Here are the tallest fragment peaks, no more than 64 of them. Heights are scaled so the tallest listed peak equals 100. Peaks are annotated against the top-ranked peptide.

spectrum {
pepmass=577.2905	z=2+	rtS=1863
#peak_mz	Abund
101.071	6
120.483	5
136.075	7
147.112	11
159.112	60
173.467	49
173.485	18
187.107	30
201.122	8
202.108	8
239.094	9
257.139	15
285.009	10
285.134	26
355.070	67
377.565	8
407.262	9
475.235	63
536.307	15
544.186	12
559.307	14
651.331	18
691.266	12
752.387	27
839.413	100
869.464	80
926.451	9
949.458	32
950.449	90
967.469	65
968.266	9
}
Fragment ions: 147.112 is y1; 407.262 is y3; 536.307 is y4; 651.331 is y5; 752.387 is y6; 839.413 is y7; 967.469 is y8; 187.107 is b2; 949.458 is y8-H2O; 950.449 is y8-NH3; 475.235 is y8-H2O^2; 159.112 is a2; 101.071 is imm. Q
Proposed peptide: SVQSTDEFLK (very strong)
PTMs: none; Molecular formula: C50H80N12O19; Theoretical neutral mass: 1152.5663 Da; Cleavages seen: 7 of 9; Protein: Isoleucine--tRNA ligase, cytoplasmic (irs1, B6K4I4); Position in protein: 945-954; Measured neutral mass: 1152.566 Da

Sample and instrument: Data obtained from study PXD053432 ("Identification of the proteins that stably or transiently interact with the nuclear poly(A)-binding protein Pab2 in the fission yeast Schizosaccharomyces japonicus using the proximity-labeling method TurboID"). Organism: Schizosaccharomyces japonicus. The sample: material: vegetative cells; genotype: parental strain (untagged); treatment: no bait (parental control); extract: streptavidin enrichment of biotinylated proteins. Protease for the digest: trypsin. Tandem mass spectra were obtained on Orbitrap Fusion by means of HCD fragmentation.